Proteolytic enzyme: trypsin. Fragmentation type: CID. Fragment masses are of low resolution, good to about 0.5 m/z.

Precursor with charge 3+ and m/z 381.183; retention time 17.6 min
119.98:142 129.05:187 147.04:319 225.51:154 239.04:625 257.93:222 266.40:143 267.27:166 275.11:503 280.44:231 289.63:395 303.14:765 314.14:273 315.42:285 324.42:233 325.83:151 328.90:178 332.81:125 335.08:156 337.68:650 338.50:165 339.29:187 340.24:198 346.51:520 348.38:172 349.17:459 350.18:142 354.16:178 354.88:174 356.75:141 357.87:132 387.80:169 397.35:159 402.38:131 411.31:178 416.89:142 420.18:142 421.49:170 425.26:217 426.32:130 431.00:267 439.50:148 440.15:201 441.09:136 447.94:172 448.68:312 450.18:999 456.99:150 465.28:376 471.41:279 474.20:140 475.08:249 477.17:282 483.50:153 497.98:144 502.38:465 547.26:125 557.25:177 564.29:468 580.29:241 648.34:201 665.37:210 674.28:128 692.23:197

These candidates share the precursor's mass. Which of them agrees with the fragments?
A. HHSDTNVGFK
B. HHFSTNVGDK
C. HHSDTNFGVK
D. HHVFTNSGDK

Option C. The matched b and y ions number 14 for A, 6 for B, 17 for C and 5 for D.

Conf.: near certain, 99%
Identified fragments: 450.18: y4 | 303.14: y3 | 337.68: b6-H2O 2+ | 239.04: b4 2+ | 346.51: b6 2+ | 275.11: b2 | 564.29: y5 | 289.63: b5 2+ | 147.04: y1 | 448.68: b8 2+ | 477.17: b4 | 665.37: y6 | 692.23: b6 | 420.18: b7 2+ | 119.98: imm F | 674.28: b6-H2O